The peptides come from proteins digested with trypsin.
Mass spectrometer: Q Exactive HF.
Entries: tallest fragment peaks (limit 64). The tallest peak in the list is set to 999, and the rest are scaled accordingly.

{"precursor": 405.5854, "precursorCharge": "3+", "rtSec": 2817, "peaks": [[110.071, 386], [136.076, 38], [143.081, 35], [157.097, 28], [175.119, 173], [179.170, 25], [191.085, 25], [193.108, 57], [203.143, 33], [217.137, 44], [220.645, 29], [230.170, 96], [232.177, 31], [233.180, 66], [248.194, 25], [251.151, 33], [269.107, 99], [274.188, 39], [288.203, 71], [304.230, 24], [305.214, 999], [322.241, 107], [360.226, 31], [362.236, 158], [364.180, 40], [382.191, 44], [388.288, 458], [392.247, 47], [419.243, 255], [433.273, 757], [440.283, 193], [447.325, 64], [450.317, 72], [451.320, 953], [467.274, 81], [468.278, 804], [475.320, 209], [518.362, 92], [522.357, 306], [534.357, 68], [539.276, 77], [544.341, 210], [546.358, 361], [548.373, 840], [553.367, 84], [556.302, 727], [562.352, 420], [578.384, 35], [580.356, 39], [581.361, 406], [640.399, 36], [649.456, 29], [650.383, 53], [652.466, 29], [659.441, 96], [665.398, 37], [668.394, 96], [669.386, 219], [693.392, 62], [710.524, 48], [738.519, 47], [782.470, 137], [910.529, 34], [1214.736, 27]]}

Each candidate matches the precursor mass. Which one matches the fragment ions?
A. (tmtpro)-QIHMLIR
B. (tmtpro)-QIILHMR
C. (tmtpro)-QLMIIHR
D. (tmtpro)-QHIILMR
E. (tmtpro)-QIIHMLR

Option E: (tmtpro)-QIIHMLR. The matched b and y ions number 6 for A, 7 for B, 5 for C, 4 for D and 9 for E.

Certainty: 0.99
Peak assignments: immonium H 110.071; y1 175.119; y2 288.203; tag ion 305.214; internal IHM 382.191; y3 419.243; b1 433.273; a2 518.362; y4-NH3 539.276; b2 546.358; y4 556.302; b3 659.441; y5 669.386; y6 782.470; parent 1214.736